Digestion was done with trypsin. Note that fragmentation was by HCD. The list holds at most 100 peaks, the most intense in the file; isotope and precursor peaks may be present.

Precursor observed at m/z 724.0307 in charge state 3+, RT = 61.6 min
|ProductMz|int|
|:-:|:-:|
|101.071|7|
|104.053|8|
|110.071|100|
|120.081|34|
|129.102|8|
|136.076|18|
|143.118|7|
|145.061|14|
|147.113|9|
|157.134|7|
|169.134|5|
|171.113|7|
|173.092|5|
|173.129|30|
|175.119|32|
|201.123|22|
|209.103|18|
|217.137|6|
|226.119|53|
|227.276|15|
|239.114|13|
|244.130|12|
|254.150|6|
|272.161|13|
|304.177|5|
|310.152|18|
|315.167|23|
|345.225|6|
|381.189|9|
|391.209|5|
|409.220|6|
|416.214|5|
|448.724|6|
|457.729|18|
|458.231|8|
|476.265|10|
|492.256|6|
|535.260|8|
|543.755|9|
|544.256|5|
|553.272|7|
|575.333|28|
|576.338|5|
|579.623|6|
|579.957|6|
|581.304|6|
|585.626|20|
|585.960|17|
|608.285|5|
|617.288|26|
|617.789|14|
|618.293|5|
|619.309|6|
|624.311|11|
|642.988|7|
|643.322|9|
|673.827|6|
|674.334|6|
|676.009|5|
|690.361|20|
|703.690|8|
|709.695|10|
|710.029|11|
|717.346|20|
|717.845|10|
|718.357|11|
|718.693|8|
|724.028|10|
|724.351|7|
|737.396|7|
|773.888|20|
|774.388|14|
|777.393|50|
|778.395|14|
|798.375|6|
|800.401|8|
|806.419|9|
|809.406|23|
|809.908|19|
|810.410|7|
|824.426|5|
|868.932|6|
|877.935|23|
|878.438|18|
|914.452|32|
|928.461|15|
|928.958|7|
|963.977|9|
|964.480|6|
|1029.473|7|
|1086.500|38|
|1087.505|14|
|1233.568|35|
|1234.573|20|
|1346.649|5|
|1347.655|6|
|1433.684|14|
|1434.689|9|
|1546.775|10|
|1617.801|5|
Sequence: [Carbamyl]-TVATHALSIFGDHSDVMAVR
Probability: 0.90
Mods: carbamylation on the N-terminus | Chemical formula: C93H148N28O30S | Calculated mass: 2169.0637 Da | Explained intensity: 85% | Bond coverage: 18 of 19 | Measured neutral mass: 2169.070 Da | Stretches of unproven order: A18-V19
Fragment ions: immonium M at 104.053 | immonium H at 110.071 | immonium F at 120.081 | internal-VA-CO at 143.118 | b1 at 145.061 | internal-VA at 171.113 | internal-AT at 173.092 | internal-LS-CO at 173.129 | y1 at 175.119 | internal-LS at 201.123 | internal-HA at 209.103 | b2-H2O at 226.119 | internal-TH at 239.114 | b2 at 244.130 | internal-VAT-H2O at 254.150 | internal-VAT at 272.161 | internal-ATH at 310.152 | b3 at 315.167 | y3 at 345.225 | internal-ATHA at 381.189 | internal-VATH at 409.220 | b4 at 416.214 | y8-H2O^2+ at 448.724 | y8^2+ at 457.729 | y8^2+ isotope at 458.231 | y4 at 476.265 | b5-H2O at 535.260 | y10^2+ at 543.755 | y10^2+ isotope at 544.256 | b5 at 553.272 | y5 at 575.333 | y5 isotope at 576.338 | y11-H2O^2+ at 608.285 | y11^2+ at 617.288 | y11^2+ isotope at 617.789 | y11^2+ 2nd isotope at 618.293 | y17^3+ at 619.309 | b6 at 624.311 | y18^3+ at 642.988 | y18^3+ isotope at 643.322 | y12^2+ at 673.827 | y12^2+ isotope at 674.334 | y19^3+ at 676.009 | y6 at 690.361 | y13^2+ at 717.346 | y13^2+ isotope at 717.845 | precursor^3+ at 724.028 | b7 at 737.396 | y14^2+ at 773.888 | y14^2+ isotope at 774.388 | y7 at 777.393 | y7 isotope at 778.395 | b15^2+ at 798.375 | y15-H2O^2+ at 800.401 | b8-H2O at 806.419 | y15^2+ at 809.406 | y15^2+ isotope at 809.908 | y15^2+ 2nd isotope at 810.410 | b8 at 824.426 | y16-H2O^2+ at 868.932 | y16^2+ at 877.935 | y16^2+ isotope at 878.438 | y8 at 914.452 | y17^2+ at 928.461 | y17^2+ isotope at 928.958 | y18^2+ at 963.977 | y18^2+ isotope at 964.480 | y9 at 1029.473 | y10 at 1086.500 | y10 isotope at 1087.505 | y11 at 1233.568 | y11 isotope at 1234.573 | y12 at 1346.649 | y12 isotope at 1347.655 | y13 at 1433.684 | y13 isotope at 1434.689 | y14 at 1546.775 | y15 at 1617.801